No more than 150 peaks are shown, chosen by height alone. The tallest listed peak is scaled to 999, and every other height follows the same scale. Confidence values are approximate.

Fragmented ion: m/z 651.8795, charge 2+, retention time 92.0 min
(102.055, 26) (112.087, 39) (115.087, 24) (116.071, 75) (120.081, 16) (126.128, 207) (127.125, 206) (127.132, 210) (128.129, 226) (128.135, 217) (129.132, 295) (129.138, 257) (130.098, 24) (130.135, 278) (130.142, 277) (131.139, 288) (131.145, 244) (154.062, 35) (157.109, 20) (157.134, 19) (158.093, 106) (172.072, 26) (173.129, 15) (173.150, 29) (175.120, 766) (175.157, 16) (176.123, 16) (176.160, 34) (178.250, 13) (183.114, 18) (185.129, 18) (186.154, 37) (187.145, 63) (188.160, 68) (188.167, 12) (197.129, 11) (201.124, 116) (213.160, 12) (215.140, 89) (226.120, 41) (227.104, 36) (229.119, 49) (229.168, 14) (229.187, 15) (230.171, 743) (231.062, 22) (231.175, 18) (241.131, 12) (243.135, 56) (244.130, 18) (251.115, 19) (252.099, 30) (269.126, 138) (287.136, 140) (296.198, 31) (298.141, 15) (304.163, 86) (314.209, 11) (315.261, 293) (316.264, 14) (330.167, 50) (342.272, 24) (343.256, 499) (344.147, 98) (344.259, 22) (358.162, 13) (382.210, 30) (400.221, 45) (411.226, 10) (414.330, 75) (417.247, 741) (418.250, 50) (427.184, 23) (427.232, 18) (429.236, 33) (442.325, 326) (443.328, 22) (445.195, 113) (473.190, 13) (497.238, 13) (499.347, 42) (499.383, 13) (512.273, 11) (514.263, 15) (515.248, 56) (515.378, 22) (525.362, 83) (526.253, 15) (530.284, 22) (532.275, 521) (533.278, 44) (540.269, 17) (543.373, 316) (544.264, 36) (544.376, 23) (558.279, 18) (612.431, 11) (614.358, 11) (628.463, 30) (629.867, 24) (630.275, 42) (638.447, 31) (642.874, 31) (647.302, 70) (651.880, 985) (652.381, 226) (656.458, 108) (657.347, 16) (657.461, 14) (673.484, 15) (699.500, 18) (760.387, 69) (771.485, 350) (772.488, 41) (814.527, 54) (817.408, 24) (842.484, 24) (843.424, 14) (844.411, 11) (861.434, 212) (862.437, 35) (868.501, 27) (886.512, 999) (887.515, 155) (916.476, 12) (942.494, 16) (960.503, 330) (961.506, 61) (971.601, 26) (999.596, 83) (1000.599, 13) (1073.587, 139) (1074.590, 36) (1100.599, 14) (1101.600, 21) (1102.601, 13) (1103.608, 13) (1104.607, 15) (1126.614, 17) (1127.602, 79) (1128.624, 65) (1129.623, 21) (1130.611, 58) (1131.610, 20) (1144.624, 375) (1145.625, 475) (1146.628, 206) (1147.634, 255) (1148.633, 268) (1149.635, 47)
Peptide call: [TMT6plex]-LVTLDDIER (99%)
Modified residues: a TMT 6/10/11-plex tag on the N-terminus | Elemental formula: C54[13C]4H100N13[15N]O19 | Intensity explained: 79% | Cleavages seen: 8 of 8 | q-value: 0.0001 | From protein: Phenylalanine--tRNA ligase beta subunit (pheT, B8G0L9) | Order not fixed by the main ion series: none
Peak annotations: 175.120 = y1 +R, 304.163 = y2 +E, 417.247 = y3 +I, 532.275 = y4 +D, 647.302 = y5 +D, 760.387 = y6 +L, 861.434 = y7 +T, 960.503 = y8 +V, 343.256 = b1 +[TMT6plex]-L, 442.325 = b2 +V, 543.373 = b3 +T, 656.458 = b4 +L, 771.485 = b5 +D, 886.512 = b6 +D, 999.596 = b7 +I, 157.109 = y1-H2O, 158.093 = y1-NH3, 287.136 = y2-NH3, 400.221 = y3-NH3, 514.263 = y4-H2O, 515.248 = y4-NH3, 630.275 = y5-NH3, 843.424 = y7-H2O, 844.411 = y7-NH3, 942.494 = y8-H2O, 525.362 = b3-H2O, 638.447 = b4-H2O, 868.501 = b6-H2O, 315.261 = a1, 414.330 = a2, 515.378 = a3, 628.463 = a4, 971.601 = a7, 642.874 = p-H2O++, 651.880 = p++, 173.129 = internal-VT-CO, 183.114 = internal-VT-H2O, 187.145 = internal-TL-CO, 197.129 = internal-TL-H2O, 201.124 = internal-VT, 215.140 = internal-TL, 229.119 = internal-LD, 231.062 = internal-DD, 243.135 = internal-IE, 296.198 = internal-VTL-H2O, 314.209 = internal-VTL, 330.167 = internal-TLD, 344.147 = internal-LDD, 358.162 = internal-DIE, 429.236 = internal-VTLD, 445.195 = internal-TLDD, 473.190 = internal-DDIE, 102.055 = E immonium, 112.087 = R-NH3 immonium, 230.171 = whole tag, 126.128 = reporter ion, 127.125 = reporter ion, 127.132 = reporter ion, 128.129 = reporter ion, 128.135 = reporter ion, 129.132 = reporter ion, 129.138 = reporter ion, 130.135 = reporter ion, 130.142 = reporter ion, 131.139 = reporter ion, 131.145 = reporter ion, 176.123 = y1 M+1, 231.175 = whole tag M+1, 316.264 = a1 M+1, 344.259 = b1 M+1, 418.250 = y3 M+1, 443.328 = b2 M+1, 533.278 = y4 M+1, 544.376 = b3 M+1, 652.381 = p++ M+1, 657.461 = b4 M+1, 772.488 = b5 M+1, 862.437 = y7 M+1, 887.515 = b6 M+1, 961.506 = y8 M+1, 1000.599 = b7 M+1

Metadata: The origin of the sample is Desulfitobacterium hafniense DCB-2. Recorded for this sample: strain: DCB-2; material: cells; extract: OFF-Gel peptide fraction; fraction: 01. Cleavage enzyme: trypsin. MS2 spectra: HCD, acquired on Orbitrap Fusion Lumos.